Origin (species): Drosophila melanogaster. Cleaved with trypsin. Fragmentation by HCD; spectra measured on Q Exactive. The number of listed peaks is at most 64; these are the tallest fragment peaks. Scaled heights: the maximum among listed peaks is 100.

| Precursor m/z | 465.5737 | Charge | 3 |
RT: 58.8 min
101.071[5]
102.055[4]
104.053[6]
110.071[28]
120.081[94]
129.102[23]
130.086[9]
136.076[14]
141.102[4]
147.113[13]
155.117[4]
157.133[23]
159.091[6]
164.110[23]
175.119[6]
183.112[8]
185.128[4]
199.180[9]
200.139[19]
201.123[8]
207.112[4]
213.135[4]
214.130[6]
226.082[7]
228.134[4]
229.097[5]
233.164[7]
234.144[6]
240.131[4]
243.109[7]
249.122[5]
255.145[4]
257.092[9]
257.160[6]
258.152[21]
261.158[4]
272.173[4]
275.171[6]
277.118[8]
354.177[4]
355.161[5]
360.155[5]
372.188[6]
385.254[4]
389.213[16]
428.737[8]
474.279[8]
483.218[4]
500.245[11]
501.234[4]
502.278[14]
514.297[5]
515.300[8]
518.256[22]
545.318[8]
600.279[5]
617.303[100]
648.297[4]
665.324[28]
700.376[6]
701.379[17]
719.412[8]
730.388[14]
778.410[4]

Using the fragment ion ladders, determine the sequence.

The precursor's neutral mass is 1393.699 Da, given m/z 465.5737 and charge 3+.

y ladder, read from the C-terminal end, beginning with water plus a proton (19.018):
y1 147.113: +128.095 = K
y2 275.171: +128.058 = Q
y3 389.213: +114.042 = N
y4 518.256: +129.043 = E
y5 665.324: +147.068 = F
y6 778.410: +113.086 = L/I
Remaining mass between the last y ion and MH+: 616.30 = an unresolved gap

b ladder (N-terminus first), start = proton (1.007):
b2 258.152: +257.145 = a mass that would fit E + K, or R + T
b4 502.278: +244.126 = a mass that would fit F + P, or L/I + M
b5 617.303: +115.025 = D
b6 730.388: +113.085 = L/I

That gives (257.145 Da)(244.126 Da)DLFENQK; these steps do not settle the rest. Any L could be I.

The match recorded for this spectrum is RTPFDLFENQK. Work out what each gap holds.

RT weighs 257.149, for the gap of 257.145.
PF weighs 244.121, for the gap of 244.126.
Whole peptide: calculated 1393.699 Da, measured 1393.699.

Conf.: 0.99
Annotation:
| m/z | ion |
|---|---|
| 147.113 | y1 |
| 275.171 | y2 |
| 389.213 | y3 |
| 518.256 | y4 |
| 665.324 | y5 |
| 778.410 | y6 |
| 258.152 | b2 |
| 502.278 | b4 |
| 617.303 | b5 |
| 730.388 | b6 |
| 129.102 | y1-H2O |
| 130.086 | y1-NH3 |
| 257.160 | y2-H2O |
| 372.188 | y3-NH3 |
| 500.245 | y4-H2O |
| 501.234 | y4-NH3 |
| 648.297 | y5-NH3 |
| 600.279 | b5-NH3 |
| 474.279 | a4 |
| 233.164 | internal LF-CO |
| 243.109 | internal NQ |
| 249.122 | internal FE-CO |
| 261.158 | internal LF |
| 277.118 | internal FE |
| 360.155 | internal PFD |
| 101.071 | Q immonium |
| 102.055 | E immonium |
| 120.081 | F immonium |